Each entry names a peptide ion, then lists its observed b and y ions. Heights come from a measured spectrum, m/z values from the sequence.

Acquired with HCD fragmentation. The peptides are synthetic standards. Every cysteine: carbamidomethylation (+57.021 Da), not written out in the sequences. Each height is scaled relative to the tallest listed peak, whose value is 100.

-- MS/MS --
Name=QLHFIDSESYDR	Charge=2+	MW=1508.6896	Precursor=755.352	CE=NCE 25
mass              RelativeIntensity Annotation
=====================================================
175.119           17                y1
242.150           2                 b2
379.209           19                b3
526.277           10                b4
540.241           6                 y4
634.781           100               y10++
639.361           3                 b5
691.323           4                 y11++
754.388           3                 b6
756.316           21                y6
871.343           31                y7
984.427           40                y8
1131.495          41                y9
1268.554          22                y10

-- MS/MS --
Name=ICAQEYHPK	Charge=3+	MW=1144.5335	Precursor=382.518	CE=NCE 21
mass              RelativeIntensity Annotation
=====================================================
147.113           3                 y1
244.166           33                y2
272.648           7                 y4++
274.122           16                b2
345.159           4                 b3
381.224           8                 y3
401.198           7                 y6++
436.717           38                y7++
451.695           2                 b7++
473.218           3                 b4
516.732           100               y8++
544.288           14                y4
602.260           4                 b5
673.330           29                y5
801.389           19                y6
872.426           4                 y7

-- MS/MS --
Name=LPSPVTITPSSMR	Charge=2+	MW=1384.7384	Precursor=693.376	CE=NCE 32
mass              RelativeIntensity Annotation
=====================================================
175.119           17                y1
211.144           35                b2
298.176           40                b3
395.229           2                 b4
494.297           6                 b5
544.792           46                y10++
577.276           43                y5
588.308           10                y11++
595.345           4                 b6
636.834           17                y12++
678.324           59                y6
791.408           39                y7
892.456           100               y8
991.524           22                y9
1088.577          69                y10
1175.609          59                y11
1272.662          6                 y12

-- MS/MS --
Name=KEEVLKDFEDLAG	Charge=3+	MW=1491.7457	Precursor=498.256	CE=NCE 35
mass              RelativeIntensity Annotation
=====================================================
147.076           44                y2
258.145           8                 b2
387.187           9                 b3
421.735           4                 b7++
486.256           18                b4
495.269           8                 b8++
559.790           17                b9++
599.340           29                b5
617.304           100               b10++
618.311           12                y11++
673.846           8                 b11++
727.435           6                 b6
842.462           7                 b7
989.530           2                 b8
1118.573          5                 b9
1233.600          4                 b10

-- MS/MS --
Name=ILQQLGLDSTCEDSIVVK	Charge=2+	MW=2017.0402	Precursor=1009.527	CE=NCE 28
mass              RelativeIntensity Annotation
=====================================================
147.113           12                y1
227.175           13                b2
246.181           15                y2
345.250           21                y3
355.234           34                b3
458.334           2                 y4
483.293           53                b4
545.366           14                y5
596.377           36                b5
653.398           14                b6
660.393           7                 y6
766.482           13                b7
768.385           6                 y14++
789.435           6                 y7
832.414           9                 y15++
881.509           8                 b8
896.443           20                y16++
949.466           15                y8
952.985           5                 y17++
1050.514          15                y9
1137.546          37                y10
1252.573          62                y11
1365.657          21                y12
1422.678          100               y13
1535.762          29                y14
1663.821          6                 y15

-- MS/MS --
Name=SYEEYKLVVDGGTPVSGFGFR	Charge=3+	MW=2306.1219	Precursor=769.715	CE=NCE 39
mass              RelativeIntensity Annotation
=====================================================
175.119           45                y1
251.103           27                b2
379.209           9                 y3
380.145           17                b3
433.730           6                 y8++
484.253           3                 y9++
509.188           16                b4
526.277           8                 y4
583.299           24                y5
648.323           3                 y13++
670.331           100               y6
672.251           7                 b5
769.399           62                y7
866.452           92                y8
913.430           23                b7
967.500           3                 y9
1024.521          5                 y10
1081.542          10                y11
1196.569          8                 y12
1295.638          5                 y13
1394.706          5                 y14

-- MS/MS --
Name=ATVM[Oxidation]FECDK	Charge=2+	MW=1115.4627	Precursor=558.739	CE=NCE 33
mass              RelativeIntensity Annotation
=====================================================
147.113           14                y1
173.092           39                b2
262.140           14                y2
272.160           5                 b3
419.196           5                 b4
422.170           45                y3
423.162           23                y6++
472.696           24                y7++
523.220           5                 y8++
551.213           31                y4
698.281           100               y5
845.317           93                y6
944.385           31                y7
1045.433          4                 y8

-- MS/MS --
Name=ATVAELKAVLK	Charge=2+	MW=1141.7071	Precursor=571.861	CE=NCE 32
mass              RelativeIntensity Annotation
=====================================================
147.113           80                y1
173.092           48                b2
260.197           27                y2
272.160           18                b3
343.198           14                b4
359.265           6                 y3
400.766           4                 y7++
430.302           19                y4
436.284           44                y8++
472.240           7                 b5
485.818           66                y9++
536.342           22                y10++
558.397           18                y5
585.324           5                 b6
671.481           35                y6
784.456           16                b8
800.524           52                y7
871.561           100               y8
883.525           25                b9
970.630           39                y9
1071.677          3                 y10

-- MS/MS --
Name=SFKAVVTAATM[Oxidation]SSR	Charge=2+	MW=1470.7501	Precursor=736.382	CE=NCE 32
mass              RelativeIntensity Annotation
=====================================================
175.119           9                 y1
235.108           10                b2
262.151           1                 y2
349.183           4                 y3
363.203           16                b3
434.240           99                b4
496.218           3                 y4
533.308           54                b5
597.266           10                y5
619.332           33                y12++
632.377           20                b6
668.303           22                y6
692.866           2                 y13++
733.424           4                 b7
739.340           30                y7
804.461           4                 b8
840.388           89                y8
939.456           100               y9
1038.525          58                y10
1109.562          64                y11
1237.657          5                 y12